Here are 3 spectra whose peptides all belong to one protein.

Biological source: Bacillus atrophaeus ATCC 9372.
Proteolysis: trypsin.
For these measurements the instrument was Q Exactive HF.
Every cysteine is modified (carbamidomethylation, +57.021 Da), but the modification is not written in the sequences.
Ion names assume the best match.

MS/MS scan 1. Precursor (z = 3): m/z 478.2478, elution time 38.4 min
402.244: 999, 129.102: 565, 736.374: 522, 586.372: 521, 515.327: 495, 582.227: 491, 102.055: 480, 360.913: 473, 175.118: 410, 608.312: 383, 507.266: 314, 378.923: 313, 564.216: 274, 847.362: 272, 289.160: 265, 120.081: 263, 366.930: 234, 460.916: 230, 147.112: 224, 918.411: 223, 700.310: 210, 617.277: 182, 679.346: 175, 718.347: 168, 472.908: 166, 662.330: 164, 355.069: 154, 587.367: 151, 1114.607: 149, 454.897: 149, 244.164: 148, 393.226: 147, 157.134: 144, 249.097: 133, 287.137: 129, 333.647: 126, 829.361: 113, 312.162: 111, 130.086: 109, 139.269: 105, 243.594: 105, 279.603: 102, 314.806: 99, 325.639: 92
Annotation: y1 at 175.118, y2 at 289.160, y3 at 402.244, y4 at 515.327, y5 at 586.372, b5 at 617.277, b7 at 847.362, b8 at 918.411, b6-H2O at 700.310, b7-H2O at 829.361, imm(E) at 102.055
Peptide: KTEEETEAIINR (99%)
Probable second peptide in the scan: EHGSGNLGATNAFR [z=3] - y3 at 393.226, y4 at 507.266, b6 at 582.227, y5 at 608.312, y6 at 679.346, y7 at 736.374

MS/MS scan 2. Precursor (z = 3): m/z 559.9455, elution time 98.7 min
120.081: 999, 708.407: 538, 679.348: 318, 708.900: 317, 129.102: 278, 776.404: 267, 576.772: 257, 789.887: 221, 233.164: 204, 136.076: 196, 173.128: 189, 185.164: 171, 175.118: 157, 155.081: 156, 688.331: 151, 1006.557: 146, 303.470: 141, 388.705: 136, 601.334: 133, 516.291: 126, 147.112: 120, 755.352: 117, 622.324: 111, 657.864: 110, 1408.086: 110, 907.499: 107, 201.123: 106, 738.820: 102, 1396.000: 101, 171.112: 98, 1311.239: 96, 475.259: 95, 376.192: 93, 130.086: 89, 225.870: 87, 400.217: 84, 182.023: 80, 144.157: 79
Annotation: y1 at 175.118, y3 at 376.192, y4 at 475.259, y5 at 622.324, y6 at 679.348, y7 at 776.404, y7^2+ at 388.705, y10^2+ at 576.772, b7 at 755.352, a2 at 171.112, imm(F) at 120.081
Peptide: TPVEVNDFPGFVSNR (99%)

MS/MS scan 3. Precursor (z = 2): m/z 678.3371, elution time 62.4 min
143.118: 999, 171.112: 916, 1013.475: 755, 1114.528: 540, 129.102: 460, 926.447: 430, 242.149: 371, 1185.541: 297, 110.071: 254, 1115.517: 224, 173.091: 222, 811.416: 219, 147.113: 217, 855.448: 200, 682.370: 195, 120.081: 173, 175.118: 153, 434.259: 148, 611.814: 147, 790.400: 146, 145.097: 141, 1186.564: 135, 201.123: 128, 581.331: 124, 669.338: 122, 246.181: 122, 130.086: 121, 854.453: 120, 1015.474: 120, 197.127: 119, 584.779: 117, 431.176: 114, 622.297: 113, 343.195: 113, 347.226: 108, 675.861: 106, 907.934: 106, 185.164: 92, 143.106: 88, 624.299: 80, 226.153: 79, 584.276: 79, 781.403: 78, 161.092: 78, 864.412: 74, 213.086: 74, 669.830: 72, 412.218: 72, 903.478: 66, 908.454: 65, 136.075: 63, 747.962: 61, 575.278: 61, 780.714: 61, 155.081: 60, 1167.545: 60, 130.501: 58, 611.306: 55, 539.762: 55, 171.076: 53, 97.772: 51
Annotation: y1 at 147.113, y2 at 246.181, y3 at 347.226, y4 at 434.259, y5 at 581.331, y6 at 682.370, y7 at 811.416, y8 at 926.447, y9 at 1013.475, y10 at 1114.528, y11 at 1185.541, b2 at 171.112, b3 at 242.149, b4 at 343.195, y1-H2O at 129.102, y1-NH3 at 130.086, y11-H2O at 1167.545, y11-H2O^2+ at 584.276, y11-NH3^2+ at 584.779, b5-H2O at 412.218, a2 at 143.118, p-H2O^2+ at 669.338, p-NH3^2+ at 669.830, internal AT-CO at 145.097, internal AT-H2O at 155.081, internal AT at 173.091, internal TV at 201.123, imm(F) at 120.081
Peptide: GLATSDETFSTVK (99%)

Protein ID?
3-hydroxybutyryl-CoA dehydrogenase (BATR1942_10385, A0ABM5LYR4).

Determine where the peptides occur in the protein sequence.
KTEEETEAIINR (59-70), GLATSDETFSTVK (156-168), TPVEVNDFPGFVSNR (177-191).

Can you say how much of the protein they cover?
14% of the protein: 40 of 283 residues.